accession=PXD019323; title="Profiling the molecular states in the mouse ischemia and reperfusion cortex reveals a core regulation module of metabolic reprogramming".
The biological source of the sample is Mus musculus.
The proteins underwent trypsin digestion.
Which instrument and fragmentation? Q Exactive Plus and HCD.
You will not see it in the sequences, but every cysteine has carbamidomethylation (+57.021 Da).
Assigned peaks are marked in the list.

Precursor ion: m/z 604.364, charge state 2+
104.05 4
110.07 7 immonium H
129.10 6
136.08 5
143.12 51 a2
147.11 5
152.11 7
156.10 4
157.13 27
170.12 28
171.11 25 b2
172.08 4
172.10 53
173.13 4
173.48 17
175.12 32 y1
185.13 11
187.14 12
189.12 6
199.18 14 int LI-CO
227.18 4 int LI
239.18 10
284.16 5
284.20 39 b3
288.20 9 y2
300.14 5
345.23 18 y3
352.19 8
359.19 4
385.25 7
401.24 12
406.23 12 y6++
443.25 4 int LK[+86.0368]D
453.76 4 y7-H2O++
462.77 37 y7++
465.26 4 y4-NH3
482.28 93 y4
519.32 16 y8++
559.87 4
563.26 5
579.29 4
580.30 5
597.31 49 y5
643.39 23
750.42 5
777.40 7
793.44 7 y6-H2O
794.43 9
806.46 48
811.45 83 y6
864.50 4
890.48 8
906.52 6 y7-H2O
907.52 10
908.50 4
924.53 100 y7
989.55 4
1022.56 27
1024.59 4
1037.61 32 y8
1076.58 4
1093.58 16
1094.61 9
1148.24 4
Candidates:
- GLILK[+86.0368]DHGIR | 90%
Modified residues: hydroxyisobutyrylation on K5; Calculated mass: 1206.7085 Da; Bonds covered: 8 of 9; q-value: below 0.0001; Measured neutral mass: 1206.713 Da